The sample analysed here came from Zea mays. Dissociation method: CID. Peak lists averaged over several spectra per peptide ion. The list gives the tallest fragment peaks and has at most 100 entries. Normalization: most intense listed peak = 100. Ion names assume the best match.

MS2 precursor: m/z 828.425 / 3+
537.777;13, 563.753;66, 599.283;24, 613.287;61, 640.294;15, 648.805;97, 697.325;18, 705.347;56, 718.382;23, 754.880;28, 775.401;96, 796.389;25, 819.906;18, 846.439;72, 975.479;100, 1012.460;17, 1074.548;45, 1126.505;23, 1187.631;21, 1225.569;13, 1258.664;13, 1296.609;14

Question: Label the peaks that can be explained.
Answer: {"718.382": "y6", "775.401": "y7", "846.439": "y8", "975.479": "y9", "1074.548": "y10", "537.777": "y10^2+", "1187.631": "y11", "1258.664": "y12", "697.325": "b6", "796.389": "b7", "1012.460": "b9", "1126.505": "b10", "563.753": "b10^2+", "1225.569": "b11", "613.287": "b11^2+", "1296.609": "b12", "648.805": "b12^2+", "705.347": "b13^2+", "754.880": "b14^2+", "640.294": "b12-NH3^2+"}

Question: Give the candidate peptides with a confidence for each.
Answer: {"PLDHAYVSENVALVEAGC(cam)INLAK": 0.99}